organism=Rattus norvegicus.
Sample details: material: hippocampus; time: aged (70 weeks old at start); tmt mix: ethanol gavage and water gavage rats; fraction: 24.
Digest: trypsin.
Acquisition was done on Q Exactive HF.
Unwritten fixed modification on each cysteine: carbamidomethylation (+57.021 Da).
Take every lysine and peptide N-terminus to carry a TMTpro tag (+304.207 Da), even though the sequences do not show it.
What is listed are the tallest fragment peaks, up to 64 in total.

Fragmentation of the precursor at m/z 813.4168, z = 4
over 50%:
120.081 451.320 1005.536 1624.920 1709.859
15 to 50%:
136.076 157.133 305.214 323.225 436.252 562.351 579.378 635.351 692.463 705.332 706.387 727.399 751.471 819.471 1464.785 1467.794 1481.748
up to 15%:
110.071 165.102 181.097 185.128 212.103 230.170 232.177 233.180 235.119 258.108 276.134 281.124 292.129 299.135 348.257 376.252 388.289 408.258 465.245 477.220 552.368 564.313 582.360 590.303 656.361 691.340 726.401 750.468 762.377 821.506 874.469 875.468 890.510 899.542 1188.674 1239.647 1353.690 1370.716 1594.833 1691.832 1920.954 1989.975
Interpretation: AGMAAIADPHNQLDPNSMYQELQK
Estimated probability: 99%
Other candidates: -
Monoisotopic mass: 3249.6408 Da; Matched intensity: 59%; Bonds covered: 17 of 23; From protein: long-chain-fatty-acid--CoA ligase (Slc27a1, Q6GMM8); Location: 562-585; Species: Rattus norvegicus; Precursor neutral mass: 3249.638 Da; Stretches of unproven order: G2-M3, P9-H10, P15-N16, S17-Q20
Matched peaks: 110.071 immonium H | 136.076 immonium Y | 157.133 internal AI-CO | 185.128 internal AI | 212.103 internal PN | 235.119 internal PH | 258.108 internal QE | 281.124 internal PNS-H2O | 292.129 internal YQ | 299.135 internal PNS | 305.214 cleaved tag | 348.257 a1 | 376.252 b1 | 451.320 y1 | 477.220 internal PHNQ | 562.351 y2-NH3 | 564.313 b3 | 579.378 y2 | 590.303 internal PHNQL | 635.351 b4 | 692.463 y3 | 705.332 internal PHNQLD | 706.387 b5 | 819.471 b6 | 821.506 y4 | 890.510 b7 | 1005.536 b8 | 1239.647 b10 | 1353.690 b11 | 1481.748 b12 | 1594.833 b13 | 1709.859 b14 | 1920.954 b16 | 1989.975 b17-H2O